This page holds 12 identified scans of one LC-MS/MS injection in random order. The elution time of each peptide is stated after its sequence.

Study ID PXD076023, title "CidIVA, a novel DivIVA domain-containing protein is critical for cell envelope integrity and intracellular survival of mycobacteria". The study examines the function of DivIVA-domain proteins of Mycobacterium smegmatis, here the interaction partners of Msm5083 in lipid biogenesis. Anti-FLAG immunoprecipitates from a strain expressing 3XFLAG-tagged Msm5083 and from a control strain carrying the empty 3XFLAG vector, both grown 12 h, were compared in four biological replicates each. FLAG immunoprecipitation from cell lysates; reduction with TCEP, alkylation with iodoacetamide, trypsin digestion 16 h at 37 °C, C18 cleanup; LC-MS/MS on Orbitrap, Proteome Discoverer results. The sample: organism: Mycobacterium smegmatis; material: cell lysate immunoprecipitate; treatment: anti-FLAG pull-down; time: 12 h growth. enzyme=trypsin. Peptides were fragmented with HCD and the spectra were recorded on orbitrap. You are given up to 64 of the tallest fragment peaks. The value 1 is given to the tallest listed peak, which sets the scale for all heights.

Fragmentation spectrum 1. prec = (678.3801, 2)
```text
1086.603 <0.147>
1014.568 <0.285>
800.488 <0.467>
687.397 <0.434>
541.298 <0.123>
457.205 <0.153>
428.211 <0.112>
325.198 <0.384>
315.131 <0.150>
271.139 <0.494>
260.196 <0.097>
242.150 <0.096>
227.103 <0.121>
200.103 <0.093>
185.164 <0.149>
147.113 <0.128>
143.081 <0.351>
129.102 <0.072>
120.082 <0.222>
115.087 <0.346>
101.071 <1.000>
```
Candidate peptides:
  AAQADVLGALADLK (99%)
Peak identities:
```text
1086.603 <0.147> = n/a
1014.568 <0.285> = y(10)
800.488 <0.467> = y(8)
687.397 <0.434> = y(7)
541.298 <0.123> = n/a
457.205 <0.153> = b(5)
428.211 <0.112> = n/a
325.198 <0.384> = n/a
315.131 <0.150> = int. QAD
271.139 <0.494> = b(3)
260.196 <0.097> = y(2)
242.150 <0.096> = int. LGA
227.103 <0.121> = n/a
200.103 <0.093> = int. AQ
185.164 <0.149> = n/a
147.113 <0.128> = y(1)
143.081 <0.351> = b(2)
129.102 <0.072> = y(1)-18
120.082 <0.222> = n/a
115.087 <0.346> = a(2)
101.071 <1.000> = imm. Q
```
RT (min): 88.3

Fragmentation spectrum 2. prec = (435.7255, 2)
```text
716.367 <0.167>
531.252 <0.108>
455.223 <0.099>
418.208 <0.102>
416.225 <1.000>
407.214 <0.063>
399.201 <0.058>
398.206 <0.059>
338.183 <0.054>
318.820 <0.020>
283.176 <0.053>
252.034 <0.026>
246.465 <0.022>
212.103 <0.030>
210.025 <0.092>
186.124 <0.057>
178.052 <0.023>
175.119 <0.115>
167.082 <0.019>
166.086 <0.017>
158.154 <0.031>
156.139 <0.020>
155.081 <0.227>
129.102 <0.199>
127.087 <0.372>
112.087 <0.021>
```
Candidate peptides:
  GPGKDPGSR (99%)
Peak identities:
```text
716.367 <0.167> = y(7)
531.252 <0.108> = y(5)
455.223 <0.099> = b(5)
418.208 <0.102> = n/a
416.225 <1.000> = y(4)
407.214 <0.063> = y(8)^2
399.201 <0.058> = y(4)-17
398.206 <0.059> = y(8)-18^2
338.183 <0.054> = n/a
318.820 <0.020> = n/a
283.176 <0.053> = int. PGK
252.034 <0.026> = n/a
246.465 <0.022> = n/a
212.103 <0.030> = b(3)
210.025 <0.092> = n/a
186.124 <0.057> = int. GK
178.052 <0.023> = n/a
175.119 <0.115> = y(1)
167.082 <0.019> = n/a
166.086 <0.017> = n/a
158.154 <0.031> = n/a
156.139 <0.020> = n/a
155.081 <0.227> = b(2)
129.102 <0.199> = n/a
127.087 <0.372> = a(2)
112.087 <0.021> = imm. R-17
```
RT (min): 9.3

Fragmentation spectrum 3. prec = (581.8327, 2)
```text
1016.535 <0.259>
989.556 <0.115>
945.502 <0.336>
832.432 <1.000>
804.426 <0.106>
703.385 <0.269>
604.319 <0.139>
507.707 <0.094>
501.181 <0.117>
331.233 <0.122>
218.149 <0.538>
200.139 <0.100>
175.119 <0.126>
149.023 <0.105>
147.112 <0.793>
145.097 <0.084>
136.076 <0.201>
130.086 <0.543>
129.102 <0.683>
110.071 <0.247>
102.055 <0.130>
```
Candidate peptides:
  RFAQTVELAK (99%)
Peak identities:
```text
1016.535 <0.259> = n/a
989.556 <0.115> = n/a
945.502 <0.336> = b(8)
832.432 <1.000> = b(7)
804.426 <0.106> = n/a
703.385 <0.269> = b(6)
604.319 <0.139> = b(5)
507.707 <0.094> = n/a
501.181 <0.117> = n/a
331.233 <0.122> = y(3)
218.149 <0.538> = y(2)
200.139 <0.100> = y(2)-18
175.119 <0.126> = n/a
149.023 <0.105> = n/a
147.112 <0.793> = y(1)
145.097 <0.084> = n/a
136.076 <0.201> = n/a
130.086 <0.543> = y(1)-17
129.102 <0.683> = y(1)-18
110.071 <0.247> = n/a
102.055 <0.130> = imm. E
```
RT (min): 32.3

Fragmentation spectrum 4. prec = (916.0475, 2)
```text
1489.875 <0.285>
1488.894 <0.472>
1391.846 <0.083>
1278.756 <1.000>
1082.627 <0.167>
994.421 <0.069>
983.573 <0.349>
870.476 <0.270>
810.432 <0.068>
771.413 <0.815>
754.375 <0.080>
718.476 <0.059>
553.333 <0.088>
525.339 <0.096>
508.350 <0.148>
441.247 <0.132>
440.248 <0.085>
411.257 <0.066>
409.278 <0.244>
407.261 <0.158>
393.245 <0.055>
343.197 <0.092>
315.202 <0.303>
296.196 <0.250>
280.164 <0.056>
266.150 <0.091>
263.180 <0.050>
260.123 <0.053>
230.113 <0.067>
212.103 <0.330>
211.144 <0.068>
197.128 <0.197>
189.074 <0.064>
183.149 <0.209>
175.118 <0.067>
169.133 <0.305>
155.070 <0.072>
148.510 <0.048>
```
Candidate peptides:
  ATGLPLPVVLVPPMALSR (99%)
Peak identities:
```text
1489.875 <0.285> = n/a
1488.894 <0.472> = y(14)
1391.846 <0.083> = y(13)
1278.756 <1.000> = y(12)
1082.627 <0.167> = y(10)
994.421 <0.069> = n/a
983.573 <0.349> = y(9)
870.476 <0.270> = y(8)
810.432 <0.068> = n/a
771.413 <0.815> = y(7)
754.375 <0.080> = n/a
718.476 <0.059> = n/a
553.333 <0.088> = b(6)
525.339 <0.096> = a(6)
508.350 <0.148> = int. PVVLV
441.247 <0.132> = n/a
440.248 <0.085> = b(5)
411.257 <0.066> = n/a
409.278 <0.244> = int. LPVV
407.261 <0.158> = int. PLPV
393.245 <0.055> = n/a
343.197 <0.092> = b(4)
315.202 <0.303> = a(4)
296.196 <0.250> = int. PVV
280.164 <0.056> = n/a
266.150 <0.091> = n/a
263.180 <0.050> = n/a
260.123 <0.053> = n/a
230.113 <0.067> = b(3)
212.103 <0.330> = b(3)-18
211.144 <0.068> = int. LP
197.128 <0.197> = int. PV
189.074 <0.064> = n/a
183.149 <0.209> = int. LP-28
175.118 <0.067> = y(1)
169.133 <0.305> = int. PV-28
155.070 <0.072> = n/a
148.510 <0.048> = n/a
```
RT (min): 107.2

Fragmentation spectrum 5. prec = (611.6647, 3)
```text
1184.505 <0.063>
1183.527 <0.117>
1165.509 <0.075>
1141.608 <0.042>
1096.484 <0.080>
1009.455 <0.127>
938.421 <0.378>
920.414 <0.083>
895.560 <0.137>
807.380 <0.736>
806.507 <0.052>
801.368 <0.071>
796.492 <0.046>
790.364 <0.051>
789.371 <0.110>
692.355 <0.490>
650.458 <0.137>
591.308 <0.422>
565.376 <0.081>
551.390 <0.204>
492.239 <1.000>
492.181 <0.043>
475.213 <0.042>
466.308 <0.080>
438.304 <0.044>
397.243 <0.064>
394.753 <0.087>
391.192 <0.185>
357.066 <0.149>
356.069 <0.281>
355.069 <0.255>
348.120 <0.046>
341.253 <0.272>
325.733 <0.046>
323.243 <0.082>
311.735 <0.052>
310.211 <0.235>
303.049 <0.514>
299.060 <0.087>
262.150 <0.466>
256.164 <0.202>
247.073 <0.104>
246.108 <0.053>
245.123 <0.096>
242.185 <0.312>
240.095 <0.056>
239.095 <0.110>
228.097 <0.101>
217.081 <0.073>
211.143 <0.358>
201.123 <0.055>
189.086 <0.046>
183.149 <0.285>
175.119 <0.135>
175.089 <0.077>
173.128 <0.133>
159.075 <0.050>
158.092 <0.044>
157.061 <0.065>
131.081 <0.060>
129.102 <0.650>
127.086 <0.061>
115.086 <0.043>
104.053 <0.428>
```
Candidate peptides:
  LKVPLVSSAMDTVTESR (99%)
Peak identities:
```text
1184.505 <0.063> = n/a
1183.527 <0.117> = y(11)
1165.509 <0.075> = y(11)-18
1141.608 <0.042> = n/a
1096.484 <0.080> = y(10)
1009.455 <0.127> = y(9)
938.421 <0.378> = y(8)
920.414 <0.083> = y(8)-18
895.560 <0.137> = b(9)
807.380 <0.736> = y(7)
806.507 <0.052> = b(8)-18
801.368 <0.071> = n/a
796.492 <0.046> = n/a
790.364 <0.051> = n/a
789.371 <0.110> = y(7)-18
692.355 <0.490> = y(6)
650.458 <0.137> = b(6)
591.308 <0.422> = y(5)
565.376 <0.081> = n/a
551.390 <0.204> = b(5)
492.239 <1.000> = y(4)
492.181 <0.043> = n/a
475.213 <0.042> = y(4)-17
466.308 <0.080> = n/a
438.304 <0.044> = b(4)
397.243 <0.064> = int. PLVS
394.753 <0.087> = n/a
391.192 <0.185> = y(3)
357.066 <0.149> = n/a
356.069 <0.281> = n/a
355.069 <0.255> = n/a
348.120 <0.046> = int. MDT
341.253 <0.272> = b(3)
325.733 <0.046> = b(6)^2
323.243 <0.082> = b(3)-18
311.735 <0.052> = n/a
310.211 <0.235> = int. VPL
303.049 <0.514> = n/a
299.060 <0.087> = n/a
262.150 <0.466> = y(2)
256.164 <0.202> = n/a
247.073 <0.104> = int. MD
246.108 <0.053> = int. SSA
245.123 <0.096> = y(2)-17
242.185 <0.312> = b(2)
240.095 <0.056> = n/a
239.095 <0.110> = n/a
228.097 <0.101> = int. SSA-18
217.081 <0.073> = int. DT
211.143 <0.358> = b(4)-17^2
201.123 <0.055> = int. TV
189.086 <0.046> = int. DT-28
183.149 <0.285> = n/a
175.119 <0.135> = y(1)
175.089 <0.077> = n/a
173.128 <0.133> = int. TV-28
159.075 <0.050> = int. SA
158.092 <0.044> = y(1)-17
157.061 <0.065> = n/a
131.081 <0.060> = int. SA-28
129.102 <0.650> = n/a
127.086 <0.061> = n/a
115.086 <0.043> = n/a
104.053 <0.428> = imm. M
```
RT (min): 81.6

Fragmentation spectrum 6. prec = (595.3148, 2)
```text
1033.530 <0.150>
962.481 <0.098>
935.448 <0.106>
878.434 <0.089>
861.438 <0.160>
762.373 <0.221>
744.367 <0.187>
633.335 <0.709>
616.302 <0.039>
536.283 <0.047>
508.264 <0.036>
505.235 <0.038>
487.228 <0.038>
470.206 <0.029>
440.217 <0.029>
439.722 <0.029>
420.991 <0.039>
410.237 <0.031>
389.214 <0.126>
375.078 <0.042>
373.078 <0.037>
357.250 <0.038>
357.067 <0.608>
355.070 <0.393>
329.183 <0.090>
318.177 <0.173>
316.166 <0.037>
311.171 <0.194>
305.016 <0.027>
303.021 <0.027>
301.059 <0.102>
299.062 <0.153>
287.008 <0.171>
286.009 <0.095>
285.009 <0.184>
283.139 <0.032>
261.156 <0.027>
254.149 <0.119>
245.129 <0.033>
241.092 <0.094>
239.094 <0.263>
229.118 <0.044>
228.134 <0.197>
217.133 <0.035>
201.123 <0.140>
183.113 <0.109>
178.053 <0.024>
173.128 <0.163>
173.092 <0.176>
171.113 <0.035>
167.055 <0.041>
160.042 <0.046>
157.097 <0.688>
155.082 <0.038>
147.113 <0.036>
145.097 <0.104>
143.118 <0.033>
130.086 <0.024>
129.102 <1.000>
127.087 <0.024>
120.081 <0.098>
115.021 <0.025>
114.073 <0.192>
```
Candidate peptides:
  GVATVEPFAGNK (99%)
Peak identities:
```text
1033.530 <0.150> = y(10)
962.481 <0.098> = n/a
935.448 <0.106> = n/a
878.434 <0.089> = n/a
861.438 <0.160> = y(8)
762.373 <0.221> = y(7)
744.367 <0.187> = y(7)-18
633.335 <0.709> = y(6)
616.302 <0.039> = n/a
536.283 <0.047> = y(5)
508.264 <0.036> = y(10)-18^2
505.235 <0.038> = n/a
487.228 <0.038> = int. PFAGN
470.206 <0.029> = n/a
440.217 <0.029> = n/a
439.722 <0.029> = n/a
420.991 <0.039> = n/a
410.237 <0.031> = b(5)-18
389.214 <0.126> = y(4)
375.078 <0.042> = n/a
373.078 <0.037> = n/a
357.250 <0.038> = n/a
357.067 <0.608> = n/a
355.070 <0.393> = n/a
329.183 <0.090> = b(4)
318.177 <0.173> = y(3)
316.166 <0.037> = int. PFA
311.171 <0.194> = b(4)-18
305.016 <0.027> = n/a
303.021 <0.027> = n/a
301.059 <0.102> = n/a
299.062 <0.153> = n/a
287.008 <0.171> = n/a
286.009 <0.095> = n/a
285.009 <0.184> = n/a
283.139 <0.032> = n/a
261.156 <0.027> = y(2)
254.149 <0.119> = n/a
245.129 <0.033> = int. PF
241.092 <0.094> = n/a
239.094 <0.263> = n/a
229.118 <0.044> = int. VE
228.134 <0.197> = b(3)
217.133 <0.035> = int. PF-28
201.123 <0.140> = int. TV
183.113 <0.109> = int. TV-18
178.053 <0.024> = n/a
173.128 <0.163> = int. TV-28
173.092 <0.176> = int. AT
171.113 <0.035> = int. VA
167.055 <0.041> = n/a
160.042 <0.046> = n/a
157.097 <0.688> = b(2)
155.082 <0.038> = int. AT-18
147.113 <0.036> = y(1)
145.097 <0.104> = int. AT-28
143.118 <0.033> = int. VA-28
130.086 <0.024> = y(1)-17
129.102 <1.000> = a(2)
127.087 <0.024> = n/a
120.081 <0.098> = imm. F
115.021 <0.025> = n/a
114.073 <0.192> = n/a
```
RT (min): 44.0

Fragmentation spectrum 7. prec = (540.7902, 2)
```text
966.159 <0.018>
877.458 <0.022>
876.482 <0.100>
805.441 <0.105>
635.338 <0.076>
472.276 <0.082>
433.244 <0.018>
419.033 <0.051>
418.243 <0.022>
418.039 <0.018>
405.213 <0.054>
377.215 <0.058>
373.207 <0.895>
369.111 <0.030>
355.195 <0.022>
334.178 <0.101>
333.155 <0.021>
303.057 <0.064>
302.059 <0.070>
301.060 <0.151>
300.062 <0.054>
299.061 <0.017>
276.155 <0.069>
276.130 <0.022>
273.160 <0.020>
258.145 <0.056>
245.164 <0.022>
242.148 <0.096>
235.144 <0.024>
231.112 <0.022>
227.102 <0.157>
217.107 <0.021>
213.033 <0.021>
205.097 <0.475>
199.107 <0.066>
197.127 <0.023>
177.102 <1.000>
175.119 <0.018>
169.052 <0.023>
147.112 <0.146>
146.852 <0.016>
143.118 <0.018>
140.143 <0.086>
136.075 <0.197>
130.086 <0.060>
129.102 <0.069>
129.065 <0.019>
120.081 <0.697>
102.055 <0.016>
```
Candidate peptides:
  GFAGLYVPEK (99%)
Peak identities:
```text
966.159 <0.018> = n/a
877.458 <0.022> = n/a
876.482 <0.100> = y(8)
805.441 <0.105> = y(7)
635.338 <0.076> = y(5)
472.276 <0.082> = y(4)
433.244 <0.018> = int. GLYV
419.033 <0.051> = n/a
418.243 <0.022> = n/a
418.039 <0.018> = n/a
405.213 <0.054> = int. AGLY
377.215 <0.058> = n/a
373.207 <0.895> = y(3)
369.111 <0.030> = n/a
355.195 <0.022> = y(3)-18
334.178 <0.101> = int. GLY
333.155 <0.021> = b(4)
303.057 <0.064> = n/a
302.059 <0.070> = n/a
301.060 <0.151> = n/a
300.062 <0.054> = n/a
299.061 <0.017> = n/a
276.155 <0.069> = y(2)
276.130 <0.022> = n/a
273.160 <0.020> = n/a
258.145 <0.056> = y(2)-18
245.164 <0.022> = n/a
242.148 <0.096> = int. AGL
235.144 <0.024> = n/a
231.112 <0.022> = n/a
227.102 <0.157> = int. PE
217.107 <0.021> = n/a
213.033 <0.021> = n/a
205.097 <0.475> = b(2)
199.107 <0.066> = int. PE-28
197.127 <0.023> = int. VP
177.102 <1.000> = a(2)
175.119 <0.018> = n/a
169.052 <0.023> = n/a
147.112 <0.146> = y(1)
146.852 <0.016> = n/a
143.118 <0.018> = n/a
140.143 <0.086> = n/a
136.075 <0.197> = imm. Y
130.086 <0.060> = y(1)-17
129.102 <0.069> = y(1)-18
129.065 <0.019> = int. AG
120.081 <0.697> = imm. F
102.055 <0.016> = imm. E
```
RT (min): 63.4

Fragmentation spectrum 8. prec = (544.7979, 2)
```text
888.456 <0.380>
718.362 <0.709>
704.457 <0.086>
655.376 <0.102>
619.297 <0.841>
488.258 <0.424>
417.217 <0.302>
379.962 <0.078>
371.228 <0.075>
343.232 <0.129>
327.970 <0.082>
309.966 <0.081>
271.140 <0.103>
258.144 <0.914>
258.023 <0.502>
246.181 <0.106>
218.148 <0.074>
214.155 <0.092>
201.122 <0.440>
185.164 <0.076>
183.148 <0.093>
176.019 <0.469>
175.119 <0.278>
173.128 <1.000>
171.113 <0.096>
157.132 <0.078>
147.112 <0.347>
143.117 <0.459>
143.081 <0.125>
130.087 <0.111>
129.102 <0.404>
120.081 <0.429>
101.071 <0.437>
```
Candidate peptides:
  SLGLVMAGGGAR (99%)
Peak identities:
```text
888.456 <0.380> = y(10)
718.362 <0.709> = y(8)
704.457 <0.086> = n/a
655.376 <0.102> = n/a
619.297 <0.841> = y(7)
488.258 <0.424> = y(6)
417.217 <0.302> = y(5)
379.962 <0.078> = n/a
371.228 <0.075> = b(4)
343.232 <0.129> = a(4)
327.970 <0.082> = n/a
309.966 <0.081> = n/a
271.140 <0.103> = n/a
258.144 <0.914> = b(3)
258.023 <0.502> = n/a
246.181 <0.106> = n/a
218.148 <0.074> = n/a
214.155 <0.092> = n/a
201.122 <0.440> = b(2)
185.164 <0.076> = n/a
183.148 <0.093> = n/a
176.019 <0.469> = n/a
175.119 <0.278> = y(1)
173.128 <1.000> = a(2)
171.113 <0.096> = int. LG
157.132 <0.078> = n/a
147.112 <0.347> = n/a
143.117 <0.459> = int. LG-28
143.081 <0.125> = n/a
130.087 <0.111> = n/a
129.102 <0.404> = n/a
120.081 <0.429> = n/a
101.071 <0.437> = n/a
```
RT (min): 53.2

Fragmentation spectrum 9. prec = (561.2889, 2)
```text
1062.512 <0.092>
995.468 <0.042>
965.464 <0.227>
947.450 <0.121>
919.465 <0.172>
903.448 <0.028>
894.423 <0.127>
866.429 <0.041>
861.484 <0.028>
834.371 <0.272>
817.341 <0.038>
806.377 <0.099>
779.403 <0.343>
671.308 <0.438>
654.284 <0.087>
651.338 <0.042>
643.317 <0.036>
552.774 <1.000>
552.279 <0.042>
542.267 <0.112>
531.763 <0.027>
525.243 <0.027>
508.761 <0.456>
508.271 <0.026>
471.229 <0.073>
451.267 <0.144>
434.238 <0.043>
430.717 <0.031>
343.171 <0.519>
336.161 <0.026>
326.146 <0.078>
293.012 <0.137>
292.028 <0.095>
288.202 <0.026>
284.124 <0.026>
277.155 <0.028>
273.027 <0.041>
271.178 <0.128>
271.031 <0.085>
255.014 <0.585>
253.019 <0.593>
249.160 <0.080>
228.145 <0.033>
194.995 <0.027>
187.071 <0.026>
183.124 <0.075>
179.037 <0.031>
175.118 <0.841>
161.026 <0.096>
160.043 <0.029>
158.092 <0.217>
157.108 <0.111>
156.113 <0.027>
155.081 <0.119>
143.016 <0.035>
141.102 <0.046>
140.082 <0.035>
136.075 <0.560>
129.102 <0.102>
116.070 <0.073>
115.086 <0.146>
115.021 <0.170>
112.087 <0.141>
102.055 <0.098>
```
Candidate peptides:
  RADQAEYLR (99%)
Peak identities:
```text
1062.512 <0.092> = n/a
995.468 <0.042> = n/a
965.464 <0.227> = y(8)
947.450 <0.121> = b(8)
919.465 <0.172> = a(8)
903.448 <0.028> = n/a
894.423 <0.127> = y(7)
866.429 <0.041> = n/a
861.484 <0.028> = n/a
834.371 <0.272> = b(7)
817.341 <0.038> = b(7)-17
806.377 <0.099> = a(7)
779.403 <0.343> = y(6)
671.308 <0.438> = b(6)
654.284 <0.087> = b(6)-17
651.338 <0.042> = y(5)
643.317 <0.036> = a(6)
552.774 <1.000> = precursor-17^2
552.279 <0.042> = precursor-18^2
542.267 <0.112> = b(5)
531.763 <0.027> = n/a
525.243 <0.027> = b(5)-17
508.761 <0.456> = n/a
508.271 <0.026> = n/a
471.229 <0.073> = b(4)
451.267 <0.144> = y(3)
434.238 <0.043> = y(3)-17
430.717 <0.031> = n/a
343.171 <0.519> = b(3)
336.161 <0.026> = b(6)^2
326.146 <0.078> = b(3)-17
293.012 <0.137> = n/a
292.028 <0.095> = n/a
288.202 <0.026> = y(2)
284.124 <0.026> = n/a
277.155 <0.028> = int. YL
273.027 <0.041> = n/a
271.178 <0.128> = y(2)-17
271.031 <0.085> = n/a
255.014 <0.585> = n/a
253.019 <0.593> = n/a
249.160 <0.080> = int. YL-28
228.145 <0.033> = b(2)
194.995 <0.027> = n/a
187.071 <0.026> = int. AD
183.124 <0.075> = n/a
179.037 <0.031> = n/a
175.118 <0.841> = y(1)
161.026 <0.096> = n/a
160.043 <0.029> = n/a
158.092 <0.217> = y(1)-17
157.108 <0.111> = y(1)-18
156.113 <0.027> = n/a
155.081 <0.119> = n/a
143.016 <0.035> = n/a
141.102 <0.046> = n/a
140.082 <0.035> = n/a
136.075 <0.560> = imm. Y
129.102 <0.102> = n/a
116.070 <0.073> = n/a
115.086 <0.146> = n/a
115.021 <0.170> = n/a
112.087 <0.141> = imm. R-17
102.055 <0.098> = imm. E
```
RT (min): 18.5

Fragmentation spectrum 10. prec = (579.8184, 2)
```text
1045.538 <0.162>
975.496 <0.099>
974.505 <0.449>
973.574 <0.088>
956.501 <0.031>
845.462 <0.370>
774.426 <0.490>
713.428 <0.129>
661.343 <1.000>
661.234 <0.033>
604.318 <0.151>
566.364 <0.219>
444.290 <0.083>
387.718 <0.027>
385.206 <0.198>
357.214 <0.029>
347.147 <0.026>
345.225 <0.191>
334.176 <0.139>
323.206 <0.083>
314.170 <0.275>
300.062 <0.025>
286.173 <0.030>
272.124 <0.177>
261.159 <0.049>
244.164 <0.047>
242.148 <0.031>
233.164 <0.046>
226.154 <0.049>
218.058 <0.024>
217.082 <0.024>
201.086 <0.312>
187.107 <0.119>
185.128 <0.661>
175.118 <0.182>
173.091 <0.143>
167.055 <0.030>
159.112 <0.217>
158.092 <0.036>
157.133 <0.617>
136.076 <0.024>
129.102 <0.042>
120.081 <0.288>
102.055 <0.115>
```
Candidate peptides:
  LAEALGC[+57.0215]VGLR (99%)
Peak identities:
```text
1045.538 <0.162> = y(10)
975.496 <0.099> = n/a
974.505 <0.449> = y(9)
973.574 <0.088> = n/a
956.501 <0.031> = y(9)-18
845.462 <0.370> = y(8)
774.426 <0.490> = y(7)
713.428 <0.129> = n/a
661.343 <1.000> = y(6)
661.234 <0.033> = n/a
604.318 <0.151> = y(5)
566.364 <0.219> = n/a
444.290 <0.083> = y(4)
387.718 <0.027> = y(7)^2
385.206 <0.198> = b(4)
357.214 <0.029> = a(4)
347.147 <0.026> = n/a
345.225 <0.191> = y(3)
334.176 <0.139> = n/a
323.206 <0.083> = n/a
314.170 <0.275> = b(3)
300.062 <0.025> = n/a
286.173 <0.030> = a(3)
272.124 <0.177> = int. AEA
261.159 <0.049> = n/a
244.164 <0.047> = n/a
242.148 <0.031> = int. ALG
233.164 <0.046> = n/a
226.154 <0.049> = n/a
218.058 <0.024> = int. GC[+57.0215]
217.082 <0.024> = n/a
201.086 <0.312> = int. AE
187.107 <0.119> = n/a
185.128 <0.661> = b(2)
175.118 <0.182> = y(1)
173.091 <0.143> = int. AE-28
167.055 <0.030> = n/a
159.112 <0.217> = n/a
158.092 <0.036> = y(1)-17
157.133 <0.617> = a(2)
136.076 <0.024> = n/a
129.102 <0.042> = n/a
120.081 <0.288> = n/a
102.055 <0.115> = imm. E
```
RT (min): 61.2

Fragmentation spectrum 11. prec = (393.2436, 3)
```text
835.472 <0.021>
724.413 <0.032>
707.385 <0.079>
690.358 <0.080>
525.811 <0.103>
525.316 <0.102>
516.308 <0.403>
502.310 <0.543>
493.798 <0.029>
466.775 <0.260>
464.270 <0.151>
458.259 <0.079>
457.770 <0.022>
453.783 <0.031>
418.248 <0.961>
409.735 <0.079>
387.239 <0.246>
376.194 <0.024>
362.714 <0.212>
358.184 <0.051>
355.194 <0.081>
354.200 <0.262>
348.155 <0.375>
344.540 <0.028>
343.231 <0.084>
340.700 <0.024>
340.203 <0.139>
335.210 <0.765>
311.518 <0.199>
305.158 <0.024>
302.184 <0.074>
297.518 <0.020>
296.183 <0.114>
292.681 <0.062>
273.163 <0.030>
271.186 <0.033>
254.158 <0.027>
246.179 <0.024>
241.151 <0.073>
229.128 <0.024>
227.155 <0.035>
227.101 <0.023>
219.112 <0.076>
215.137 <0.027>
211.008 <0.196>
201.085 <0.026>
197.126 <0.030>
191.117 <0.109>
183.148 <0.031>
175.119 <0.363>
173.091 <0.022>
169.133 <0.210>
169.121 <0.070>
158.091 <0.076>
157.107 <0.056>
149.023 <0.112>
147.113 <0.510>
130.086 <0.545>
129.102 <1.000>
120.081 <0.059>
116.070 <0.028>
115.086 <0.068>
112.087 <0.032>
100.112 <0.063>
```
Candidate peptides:
  RRPAPEKPVK (99%)
Peak identities:
```text
835.472 <0.021> = n/a
724.413 <0.032> = n/a
707.385 <0.079> = b(6)
690.358 <0.080> = b(6)-17
525.811 <0.103> = n/a
525.316 <0.102> = n/a
516.308 <0.403> = b(9)^2
502.310 <0.543> = y(9)-18^2
493.798 <0.029> = n/a
466.775 <0.260> = b(8)^2
464.270 <0.151> = b(4)-17
458.259 <0.079> = b(8)-17^2
457.770 <0.022> = b(8)-18^2
453.783 <0.031> = n/a
418.248 <0.961> = b(7)^2
409.735 <0.079> = b(7)-17^2
387.239 <0.246> = precursor-18^3
376.194 <0.024> = n/a
362.714 <0.212> = n/a
358.184 <0.051> = n/a
355.194 <0.081> = int. PEK
354.200 <0.262> = b(6)^2
348.155 <0.375> = n/a
344.540 <0.028> = n/a
343.231 <0.084> = y(3)
340.700 <0.024> = y(6)-17^2
340.203 <0.139> = n/a
335.210 <0.765> = n/a
311.518 <0.199> = n/a
305.158 <0.024> = n/a
302.184 <0.074> = n/a
297.518 <0.020> = n/a
296.183 <0.114> = b(2)-17
292.681 <0.062> = n/a
273.163 <0.030> = n/a
271.186 <0.033> = n/a
254.158 <0.027> = int. RP
246.179 <0.024> = y(2)
241.151 <0.073> = b(4)^2
229.128 <0.024> = n/a
227.155 <0.035> = n/a
227.101 <0.023> = int. PE
219.112 <0.076> = n/a
215.137 <0.027> = n/a
211.008 <0.196> = n/a
201.085 <0.026> = n/a
197.126 <0.030> = int. PV
191.117 <0.109> = n/a
183.148 <0.031> = n/a
175.119 <0.363> = n/a
173.091 <0.022> = n/a
169.133 <0.210> = int. PV-28
169.121 <0.070> = n/a
158.091 <0.076> = n/a
157.107 <0.056> = b(2)^2
149.023 <0.112> = n/a
147.113 <0.510> = y(1)
130.086 <0.545> = y(1)-17
129.102 <1.000> = y(1)-18
120.081 <0.059> = n/a
116.070 <0.028> = n/a
115.086 <0.068> = n/a
112.087 <0.032> = imm. R-17
100.112 <0.063> = n/a
```
RT (min): 11.2

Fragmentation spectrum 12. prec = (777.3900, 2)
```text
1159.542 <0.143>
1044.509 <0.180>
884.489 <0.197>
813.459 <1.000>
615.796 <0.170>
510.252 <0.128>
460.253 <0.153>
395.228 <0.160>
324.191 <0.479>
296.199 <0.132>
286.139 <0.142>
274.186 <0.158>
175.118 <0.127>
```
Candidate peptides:
  [-17.0265]-QLVADC[+57.0215]APQKGEVR (99%)
Peak identities:
```text
1159.542 <0.143> = y(10)
1044.509 <0.180> = y(9)
884.489 <0.197> = y(8)
813.459 <1.000> = y(7)
615.796 <0.170> = y(11)^2
510.252 <0.128> = b(5)
460.253 <0.153> = y(4)
395.228 <0.160> = b(4)
324.191 <0.479> = b(3)
296.199 <0.132> = a(3)
286.139 <0.142> = int. VAD
274.186 <0.158> = y(2)
175.118 <0.127> = y(1)
```
RT (min): 43.2